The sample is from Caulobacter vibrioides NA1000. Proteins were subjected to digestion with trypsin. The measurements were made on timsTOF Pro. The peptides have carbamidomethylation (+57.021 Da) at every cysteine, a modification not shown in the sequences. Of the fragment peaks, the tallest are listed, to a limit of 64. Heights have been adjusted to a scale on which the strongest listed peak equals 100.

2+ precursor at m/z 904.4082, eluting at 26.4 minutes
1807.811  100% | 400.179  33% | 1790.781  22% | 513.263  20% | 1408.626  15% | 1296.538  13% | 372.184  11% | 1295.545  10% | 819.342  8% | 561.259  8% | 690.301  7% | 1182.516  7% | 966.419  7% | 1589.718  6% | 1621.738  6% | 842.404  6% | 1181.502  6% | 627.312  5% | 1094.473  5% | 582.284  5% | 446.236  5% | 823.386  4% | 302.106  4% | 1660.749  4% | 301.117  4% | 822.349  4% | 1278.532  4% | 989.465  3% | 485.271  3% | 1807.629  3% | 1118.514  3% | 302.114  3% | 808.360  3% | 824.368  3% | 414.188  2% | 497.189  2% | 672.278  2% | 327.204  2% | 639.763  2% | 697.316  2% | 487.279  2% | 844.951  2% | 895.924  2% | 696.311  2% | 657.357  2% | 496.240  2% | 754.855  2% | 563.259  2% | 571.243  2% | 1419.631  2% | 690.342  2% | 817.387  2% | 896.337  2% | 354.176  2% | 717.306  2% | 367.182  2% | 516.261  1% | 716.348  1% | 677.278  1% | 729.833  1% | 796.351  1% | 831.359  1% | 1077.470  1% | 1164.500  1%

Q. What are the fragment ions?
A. y4 446.236, y5 +D 561.259, y6 +E 690.301, y7 +E 819.342, y8 +F 966.419, y9 +Q 1094.473, y10 +S 1181.502, y11 +N 1295.545, y12 +I 1408.626, y14 +NV 1621.738, b3 +GEN 301.117, b4 +V 400.179, b5 +I 513.263, b6 +N 627.312, b8 +SQ 842.404, b9 +F 989.465, b10 +E 1118.514, b14 1589.718, b15 +A 1660.749, y11-NH3 1278.532, y11-NH3^2 639.763, y12-NH3^2 696.311, b5-NH3 496.240, b7-NH3 697.316, a4 372.184, a5 485.271, prec 1807.811, internal NVI 327.204, y11 M+1 1296.538

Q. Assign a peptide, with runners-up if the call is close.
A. GENVINSQFEEDRAAE
How sure: 99%

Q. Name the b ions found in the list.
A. b3, b4, b5, b6, b8, b9, b10, b14 and b15.

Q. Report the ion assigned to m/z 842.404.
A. Peak m/z 842.404 -> b8: the first 8 residues (GENVINSQ), charge 1+.

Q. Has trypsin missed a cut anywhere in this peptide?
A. Yes; the enzyme missed 1, after R13.

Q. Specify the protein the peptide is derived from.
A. Large ribosomal subunit protein bL9 (rplI, B8GVN4), residues 157 to 172.